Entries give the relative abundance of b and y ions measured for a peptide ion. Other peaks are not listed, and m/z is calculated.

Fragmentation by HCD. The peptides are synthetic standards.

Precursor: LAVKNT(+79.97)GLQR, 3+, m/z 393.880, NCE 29
    175.119:59 (y1)
    185.128:35 (b2)
    303.178:40 (y2)
    354.178:9 (b6^2)
    416.262:16 (y3)
    448.721:69 (y7^2)
    473.283:100 (y4)
    498.255:25 (y8^2)
    526.335:9 (b5)
    533.774:35 (y9^2)
    654.297:7 (y5)
    768.340:26 (y6)
    896.435:16 (y7)

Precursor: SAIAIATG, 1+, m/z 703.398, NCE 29
    177.087:4 (y2)
    248.124:3 (y3)
    272.160:19 (b3)
    343.198:100 (b4)
    361.208:6 (y4)
    432.245:5 (y5)
    456.282:53 (b5)
    527.319:36 (b6)
    545.329:2 (y6)

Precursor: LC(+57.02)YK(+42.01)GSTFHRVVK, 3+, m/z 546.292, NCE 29
    147.113:5 (y1)
    246.181:2 (y2)
    274.122:18 (b2)
    319.708:1 (y5^2)
    376.176:1 (b6^2)
    393.243:1 (y6^2)
    443.767:1 (y7^2)
    487.283:1 (y8^2)
    501.351:3 (y4)
    515.793:16 (y9^2)
    600.846:24 (y10^2)
    638.410:4 (y5)
    646.814:1 (b10^2)
    682.378:100 (y11^2)
    696.348:1 (b11^2)
    745.882:1 (b12^2)
    762.393:68 (y12^2)
    785.478:2 (y6)
    886.526:2 (y7)
    973.558:2 (y8)
    1030.579:11 (y9)

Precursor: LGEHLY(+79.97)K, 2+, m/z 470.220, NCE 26
    147.113:11 (y1)
    171.113:16 (b2)
    300.155:7 (b3)
    320.646:26 (y4^2)
    385.168:24 (y5^2)
    390.142:22 (y2)
    397.168:1 (b6^2)
    413.678:100 (y6^2)
    437.214:13 (b4)
    503.227:36 (y3)
    550.298:10 (b5)
    640.285:41 (y4)
    769.328:7 (y5)
    793.328:15 (b6)
    826.349:48 (y6)

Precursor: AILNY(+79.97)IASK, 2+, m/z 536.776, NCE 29
    147.113:7 (y1)
    185.128:31 (b2)
    234.145:4 (y2)
    298.213:2 (b3)
    305.182:5 (y3)
    418.266:5 (y4)
    444.715:30 (y7^2)
    501.257:2 (y8^2)
    655.285:4 (b5)
    661.296:13 (y5)
    775.339:49 (y6)
    888.423:100 (y7)